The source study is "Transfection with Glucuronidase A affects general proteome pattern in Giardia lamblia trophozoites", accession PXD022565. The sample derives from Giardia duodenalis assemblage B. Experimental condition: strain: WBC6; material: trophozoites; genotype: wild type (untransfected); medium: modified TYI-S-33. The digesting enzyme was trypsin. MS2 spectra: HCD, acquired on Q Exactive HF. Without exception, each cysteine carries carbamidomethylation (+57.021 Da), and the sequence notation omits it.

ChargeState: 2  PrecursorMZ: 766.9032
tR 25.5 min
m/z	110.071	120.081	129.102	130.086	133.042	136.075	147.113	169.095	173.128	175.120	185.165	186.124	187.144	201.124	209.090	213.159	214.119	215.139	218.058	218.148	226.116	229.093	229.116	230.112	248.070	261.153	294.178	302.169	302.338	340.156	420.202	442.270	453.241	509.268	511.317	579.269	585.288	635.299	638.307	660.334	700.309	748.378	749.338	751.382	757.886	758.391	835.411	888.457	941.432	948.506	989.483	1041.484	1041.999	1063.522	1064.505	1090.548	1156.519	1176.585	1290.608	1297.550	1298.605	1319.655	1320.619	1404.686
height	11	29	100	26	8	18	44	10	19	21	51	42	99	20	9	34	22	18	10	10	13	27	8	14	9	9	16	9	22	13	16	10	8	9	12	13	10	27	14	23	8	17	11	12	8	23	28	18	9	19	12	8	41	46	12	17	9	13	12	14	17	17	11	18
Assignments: y1+ +K at 147.113, y4+ +TGD at 420.202, y6+ +TN at 635.299, y7+ +I at 748.378, y8+ +S at 835.411, y9+ +L at 948.506, y10+ +D at 1063.522, y11+ +I at 1176.585, y13+ +NN at 1404.686, b5+ at 585.288, y1-H2O+ at 129.102, y1-NH3+ at 130.086, b2-NH3+ at 226.116, b3-NH3+ at 340.156, b4-NH3+ at 453.241, precursor-H2O++ at 757.886, precursor-NH3++ at 758.391, int(SIT) at 302.169
Candidate: KNNIDLSITNTGDK
Chance of being right: 0.99
Next best: none
Mods: none
Calculated monoisotopic mass: 1531.7842 Da
Error: +5.0 ppm
Intensity explained: 34%
Bond coverage: 9 of 13
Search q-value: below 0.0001
Source protein: Bip/Heat shock protein 70 / Zinc finger/ C3HC4 type (QR46_0237, A0A132P0C8)
Residues: 283-296
Organism: Giardia duodenalis
Observed mass: 1531.792 Da